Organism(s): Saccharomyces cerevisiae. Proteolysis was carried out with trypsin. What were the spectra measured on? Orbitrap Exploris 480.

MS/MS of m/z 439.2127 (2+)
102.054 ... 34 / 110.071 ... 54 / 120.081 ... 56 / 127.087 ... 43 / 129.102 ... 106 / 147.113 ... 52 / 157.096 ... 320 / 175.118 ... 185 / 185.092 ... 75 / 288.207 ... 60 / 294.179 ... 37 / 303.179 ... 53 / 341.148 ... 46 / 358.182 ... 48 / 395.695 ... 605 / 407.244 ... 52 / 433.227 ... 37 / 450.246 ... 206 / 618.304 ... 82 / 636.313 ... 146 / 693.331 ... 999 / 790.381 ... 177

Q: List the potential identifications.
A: SPGE(cam)FQR, probability 0.90

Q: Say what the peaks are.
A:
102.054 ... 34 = unassigned / 110.071 ... 54 = unassigned / 120.081 ... 56 = imm F / 127.087 ... 43 = unassigned / 129.102 ... 106 = unassigned / 147.113 ... 52 = unassigned / 157.096 ... 320 = a2 / 175.118 ... 185 = y1 / 185.092 ... 75 = b2 / 288.207 ... 60 = unassigned / 294.179 ... 37 = unassigned / 303.179 ... 53 = y2 / 341.148 ... 46 = int(PGE(cam)) / 358.182 ... 48 = unassigned / 395.695 ... 605 = y6^2 / 407.244 ... 52 = unassigned / 433.227 ... 37 = unassigned / 450.246 ... 206 = y3 / 618.304 ... 82 = y4-H2O / 636.313 ... 146 = y4 / 693.331 ... 999 = y5 / 790.381 ... 177 = y6

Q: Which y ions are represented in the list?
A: y1, y2, y3, y4, y5 and y6.

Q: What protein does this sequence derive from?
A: Prohibitin-2 (PHB2, P50085), residues 4 to 10.

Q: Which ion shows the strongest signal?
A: The peak at m/z 693.331 is the ion y5, which here means the last 5 residues (GEFQR), charge 1+.

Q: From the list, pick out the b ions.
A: b2.